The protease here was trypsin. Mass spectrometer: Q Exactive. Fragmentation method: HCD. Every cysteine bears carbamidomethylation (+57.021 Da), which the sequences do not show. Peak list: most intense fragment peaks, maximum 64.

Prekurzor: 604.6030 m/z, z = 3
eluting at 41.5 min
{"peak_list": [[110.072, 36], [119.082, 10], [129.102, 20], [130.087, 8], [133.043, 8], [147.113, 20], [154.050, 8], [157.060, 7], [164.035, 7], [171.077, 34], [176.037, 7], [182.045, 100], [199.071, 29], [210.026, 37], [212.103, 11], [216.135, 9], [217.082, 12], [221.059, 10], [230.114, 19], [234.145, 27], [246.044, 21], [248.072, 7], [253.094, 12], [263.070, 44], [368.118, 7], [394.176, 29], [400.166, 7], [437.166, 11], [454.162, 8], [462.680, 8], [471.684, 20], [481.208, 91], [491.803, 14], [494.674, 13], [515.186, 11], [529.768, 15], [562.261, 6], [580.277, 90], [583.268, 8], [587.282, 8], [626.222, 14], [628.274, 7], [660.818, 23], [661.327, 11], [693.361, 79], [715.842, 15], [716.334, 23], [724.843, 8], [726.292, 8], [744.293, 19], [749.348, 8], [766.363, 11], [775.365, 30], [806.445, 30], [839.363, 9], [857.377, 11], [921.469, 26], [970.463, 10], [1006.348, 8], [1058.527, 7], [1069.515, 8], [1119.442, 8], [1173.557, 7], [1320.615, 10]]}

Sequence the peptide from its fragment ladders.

The precursor has m/z 604.6030 and charge 3+, which gives a neutral mass of 1810.787 Da.

y ions: C-terminus first, starting mass water plus a proton (19.018):
y1 147.113: +128.095 = K
y2 234.145: +87.032 = S
y3 394.176: +160.031 = C(+57.02)
y4 481.208: +87.032 = S
y5 580.277: +99.069 = V
y6 693.361: +113.084 = L/I
y7 806.445: +113.084 = L/I
y8 921.469: +115.024 = D
y9 1058.527: +137.058 = H
y10 1173.557: +115.030 = D
y11 1320.615: +147.058 = F
From the final y ion to the whole peptide (MH+): 491.18 = an unresolved gap

The b series goes from the N-terminus, and its starting value is a proton (1.007):
b2 263.070: +262.063 = a gap, perhaps D + M(+15.99), or M + M
b 1006.348: +743.278 = an unresolved gap
b 1119.442: +113.094 = L/I

From b 263.070, y 1320.615 and the neutral mass: 229.12 = a gap, perhaps Q + T

Combined: {262.063}{229.12}FDHDLLVSCSK. These steps give only the mass of each gap. Leu and Ile weigh the same, so both are written L.

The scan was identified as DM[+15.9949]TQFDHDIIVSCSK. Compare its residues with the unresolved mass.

The gap of 262.063 is DM[+15.9949], calculated 262.062.
The gap of 229.12 is TQ, calculated 229.106.
Calculated mass 1810.787 Da; observed 1810.787 Da.

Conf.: 99%
Fragment annotation: 147.113 = y1; 234.145 = y2; 394.176 = y3; 481.208 = y4; 580.277 = y5; 693.361 = y6; 806.445 = y7; 921.469 = y8; 1058.527 = y9; 529.768 = y9 2+; 1173.557 = y10; 587.282 = y10 2+; 1320.615 = y11; 660.818 = y11 2+; 724.843 = y12 2+; 775.365 = y13 2+; 263.070 = b2; 1006.348 = b8; 1119.442 = b9; 129.102 = y1-H2O; 130.087 = y1-NH3; 216.135 = y2-H2O; 562.261 = y5-H2O; 715.842 = y12-H2O 2+; 716.334 = y12-NH3 2+; 766.363 = y13-H2O 2+; 199.071 = b2-CH4SO; 437.166 = b7-H2O 2+; 494.674 = b8-H2O 2+; 583.268 = precursor-CH4SO 3+; 212.103 = TQ-H2O internal; 230.114 = TQ internal; 248.072 = SC internal; 253.094 = DH internal; 368.118 = DHD internal; 515.186 = FDHD internal; 110.072 = imm(H); 133.043 = imm(C(cam))